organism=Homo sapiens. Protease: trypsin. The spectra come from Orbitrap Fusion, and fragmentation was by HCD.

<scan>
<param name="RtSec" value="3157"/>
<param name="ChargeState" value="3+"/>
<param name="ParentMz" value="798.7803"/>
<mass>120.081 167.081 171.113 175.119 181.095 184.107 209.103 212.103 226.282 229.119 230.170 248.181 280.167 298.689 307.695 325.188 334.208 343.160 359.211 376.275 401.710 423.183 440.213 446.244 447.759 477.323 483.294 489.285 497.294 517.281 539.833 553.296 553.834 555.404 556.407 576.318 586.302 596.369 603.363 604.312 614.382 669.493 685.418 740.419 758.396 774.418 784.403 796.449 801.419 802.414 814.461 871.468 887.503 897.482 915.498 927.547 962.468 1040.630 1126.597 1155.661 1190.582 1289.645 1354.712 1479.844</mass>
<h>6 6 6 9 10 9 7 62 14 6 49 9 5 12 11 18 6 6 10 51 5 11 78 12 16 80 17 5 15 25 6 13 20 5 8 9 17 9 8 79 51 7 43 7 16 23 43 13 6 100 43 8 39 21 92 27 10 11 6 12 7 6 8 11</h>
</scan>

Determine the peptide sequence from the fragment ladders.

Precursor at m/z 798.7803 and 3+, hence neutral mass 2393.319 Da.

y series, read from the C-terminus, beginning at water plus a proton (19.018):
y1 376.275: +357.257 = K(+229.16)
y2 477.323: +101.048 = T
y3 614.382: +137.059 = H
y4 685.418: +71.036 = A
y5 814.461: +129.043 = E
y6 927.547: +113.086 = L/I
y7 1040.630: +113.083 = L/I
y8 1155.661: +115.031 = D
y 1479.844: +324.183 = a gap (residues unknown)
Delta (MH+ - last y): 914.48 = a gap (residues unknown)

Start at 1.007 (a proton) and follow the b series from the N-terminus:
b1 359.211: +358.204 = E with the terminal +229.16
b2 446.244: +87.033 = S
b3 517.281: +71.037 = A
b4 604.312: +87.031 = S
b6 802.414: +198.102 = tentatively P + T, order unknown
b7 915.498: +113.084 = L/I
b9 1126.597: +211.099 = tentatively N + P, order unknown
b11 1354.712: +228.115 = tentatively D + L/I, or E + V, order unknown

Given the precursor mass, the b ion at 1126.597 and the y ion at 1155.661 break bonds that are 113.08 apart: L/I

What the steps support is [TMT6plex]-ESAS<198.102>L<211.099>LDLLEAHTK[TMT6plex]; they leave the rest open. L = Leu or Ile.

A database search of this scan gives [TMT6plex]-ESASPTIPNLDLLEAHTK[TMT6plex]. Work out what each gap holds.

Gap 198.102 -> PT (198.100)
Gap 211.099 -> PN (211.096)
The whole peptide comes to 2393.321 Da, against 2393.319 measured.

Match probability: 99%
Annotated peaks: [(184.107, "internal PN-CO"), (209.103, "internal AH"), (212.103, "internal PN"), (229.119, "internal LD"), (230.170, "intact tag"), (298.689, "y3-H2O^2+"), (307.695, "y3^2+"), (325.188, "internal IPN"), (334.208, "y4-H2O^2+"), (343.160, "internal NLD"), (359.211, "b1"), (376.275, "y1"), (440.213, "internal PNLD"), (446.244, "b2"), (477.323, "y2"), (489.285, "a3"), (517.281, "b3"), (553.296, "internal PNLDL"), (576.318, "a4"), (586.302, "b4-H2O"), (596.369, "y3-H2O"), (604.312, "b4"), (614.382, "y3"), (685.418, "y4"), (740.419, "y11^2+"), (774.418, "a6"), (784.403, "b6-H2O"), (796.449, "y5-H2O"), (802.414, "b6"), (814.461, "y5"), (887.503, "y14-NH3^2+"), (897.482, "b7-H2O"), (915.498, "b7"), (927.547, "y6"), (1040.630, "y7"), (1126.597, "b9"), (1155.661, "y8"), (1354.712, "b11"), (1479.844, "y11")]